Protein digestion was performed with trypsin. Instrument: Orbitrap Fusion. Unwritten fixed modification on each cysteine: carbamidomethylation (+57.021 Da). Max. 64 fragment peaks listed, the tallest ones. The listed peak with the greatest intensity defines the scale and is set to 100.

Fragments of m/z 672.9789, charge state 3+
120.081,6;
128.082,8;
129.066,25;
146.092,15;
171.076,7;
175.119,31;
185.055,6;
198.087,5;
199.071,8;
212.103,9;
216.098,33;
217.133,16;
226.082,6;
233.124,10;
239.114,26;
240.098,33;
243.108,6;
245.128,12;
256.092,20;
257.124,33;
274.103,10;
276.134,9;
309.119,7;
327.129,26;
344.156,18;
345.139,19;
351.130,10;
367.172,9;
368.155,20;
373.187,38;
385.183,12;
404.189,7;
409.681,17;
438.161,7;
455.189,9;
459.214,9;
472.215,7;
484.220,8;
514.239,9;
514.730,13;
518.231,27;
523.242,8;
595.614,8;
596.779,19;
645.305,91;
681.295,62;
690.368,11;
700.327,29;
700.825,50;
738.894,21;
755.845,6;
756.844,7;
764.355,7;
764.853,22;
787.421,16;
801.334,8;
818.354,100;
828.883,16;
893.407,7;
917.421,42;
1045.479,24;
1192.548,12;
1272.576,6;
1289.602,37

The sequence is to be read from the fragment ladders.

Neutral mass 2015.915 Da (precursor m/z 672.9789, 3+).

Take water plus a proton (19.018) as the start and read the y series from the C-terminus:
y1 175.119: +156.101 = R
y3 404.189: +229.070 = a gap consistent with D + N
y4 518.231: +114.042 = N
y5 681.295: +163.064 = Y
y6 818.354: +137.059 = H
y7 917.421: +99.067 = V
y8 1045.479: +128.058 = Q
y9 1192.548: +147.069 = F
y10 1289.602: +97.054 = P
Interval from the last y ion to the full peptide (MH+): 727.32 = a stretch of undetermined residues

b ladder, read from the N-terminal end, beginning with a proton (1.007):
b2 216.098: +215.091 = a gap consistent with N + T, or Q + S
b3 344.156: +128.058 = Q
b4 472.215: +128.059 = Q

Given the precursor mass, the b ion at 472.215 and the y ion at 1289.602 break bonds that are 256.11 apart: a gap consistent with Q + Q

Putting the steps together: <gap 215.091>QQ<gap 256.11>PFQVHYN<gap 229.070>R. This is not a full sequence.

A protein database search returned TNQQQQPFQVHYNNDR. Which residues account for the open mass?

- TN: calculated 215.091, observed 215.091
- QQ: calculated 256.117, observed 256.11
- ND: calculated 229.070, observed 229.070
Calculated mass 2015.920 Da; observed 2015.915 Da.

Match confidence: confident
Peak assignments: 120.081 F immonium, 175.119 y1, 198.087 b2-H2O, 199.071 b2-NH3, 216.098 b2, 217.133 int PF-CO, 243.108 int NQ, 245.128 int PF, 257.124 int QQ, 276.134 int FQ, 327.129 b3-NH3, 344.156 b3, 373.187 int QPF, 385.183 int QQQ, 404.189 y3, 409.681 y6^2, 455.189 b4-NH3, 459.214 y7^2, 472.215 b4, 514.239 y8-H2O^2, 514.730 y8-NH3^2, 518.231 y4, 523.242 y8^2, 596.779 y9^2, 645.305 y10^2, 681.295 y5, 700.327 y11-H2O^2, 700.825 y11-NH3^2, 764.355 y12-H2O^2, 764.853 y12-NH3^2, 801.334 y6-NH3, 818.354 y6, 828.883 y13-NH3^2, 917.421 y7, 1045.479 y8, 1192.548 y9, 1272.576 y10-NH3, 1289.602 y10